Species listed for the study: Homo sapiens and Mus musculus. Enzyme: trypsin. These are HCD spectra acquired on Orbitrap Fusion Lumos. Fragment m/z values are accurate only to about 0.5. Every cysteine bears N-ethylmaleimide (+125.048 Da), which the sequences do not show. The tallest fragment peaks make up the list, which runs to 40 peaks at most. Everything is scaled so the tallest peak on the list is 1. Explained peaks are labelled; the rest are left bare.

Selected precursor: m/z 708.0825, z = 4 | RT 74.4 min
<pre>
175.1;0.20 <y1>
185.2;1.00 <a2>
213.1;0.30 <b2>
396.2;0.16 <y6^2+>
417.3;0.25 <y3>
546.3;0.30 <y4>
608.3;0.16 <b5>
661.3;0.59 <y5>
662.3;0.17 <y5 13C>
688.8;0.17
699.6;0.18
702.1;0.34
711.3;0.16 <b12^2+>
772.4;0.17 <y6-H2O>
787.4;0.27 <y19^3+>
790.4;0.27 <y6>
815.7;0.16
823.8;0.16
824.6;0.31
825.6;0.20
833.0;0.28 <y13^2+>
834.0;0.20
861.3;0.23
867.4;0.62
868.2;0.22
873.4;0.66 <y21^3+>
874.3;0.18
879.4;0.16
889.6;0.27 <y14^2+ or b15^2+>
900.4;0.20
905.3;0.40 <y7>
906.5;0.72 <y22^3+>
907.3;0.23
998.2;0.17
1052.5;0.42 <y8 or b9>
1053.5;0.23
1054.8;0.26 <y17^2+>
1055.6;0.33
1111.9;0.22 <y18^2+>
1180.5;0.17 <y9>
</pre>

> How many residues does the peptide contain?
It contains 23 residues.

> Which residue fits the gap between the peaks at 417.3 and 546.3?
Gap 129.0: glutamate (E), residue mass 129.0.

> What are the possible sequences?
1. LVEEHLDSEIQKLDQM(ox)DEDELER | 99%

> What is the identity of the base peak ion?
The ion a2 accounts for m/z 185.2: the first 2 residues (LV), charge 1+, minus CO.

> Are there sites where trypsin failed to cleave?
Uncut after K12; total 1.